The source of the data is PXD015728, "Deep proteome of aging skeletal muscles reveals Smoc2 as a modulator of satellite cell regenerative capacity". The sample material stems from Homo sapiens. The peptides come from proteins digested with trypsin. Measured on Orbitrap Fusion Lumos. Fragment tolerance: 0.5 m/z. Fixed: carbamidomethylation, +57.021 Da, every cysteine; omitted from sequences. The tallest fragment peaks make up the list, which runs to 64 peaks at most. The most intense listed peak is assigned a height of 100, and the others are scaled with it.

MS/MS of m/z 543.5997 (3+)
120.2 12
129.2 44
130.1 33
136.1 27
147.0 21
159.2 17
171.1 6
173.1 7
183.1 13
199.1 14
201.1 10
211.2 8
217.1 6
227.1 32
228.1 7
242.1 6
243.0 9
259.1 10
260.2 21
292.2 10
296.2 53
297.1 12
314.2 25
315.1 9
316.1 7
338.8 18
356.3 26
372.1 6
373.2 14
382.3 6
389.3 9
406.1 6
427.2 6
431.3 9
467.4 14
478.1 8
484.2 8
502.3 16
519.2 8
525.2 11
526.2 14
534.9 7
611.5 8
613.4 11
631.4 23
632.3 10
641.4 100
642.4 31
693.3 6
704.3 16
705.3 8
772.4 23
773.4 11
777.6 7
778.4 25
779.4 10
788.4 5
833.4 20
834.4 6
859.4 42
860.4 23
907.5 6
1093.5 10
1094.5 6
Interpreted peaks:
- 147.0: y1
- 260.2: y2
- 259.1: b2
- 338.8: b6++
- 467.4: b8++
- 613.4: b10++
- 129.2: y1-H2O
- 373.2: a4
- 641.4: y11-H2O++ or b11++
- 136.1: imm Y
First choice: EEAAKM(ox)EKEYGSLK
Chance of being right: 0.60
Measured neutral mass: 1627.777 Da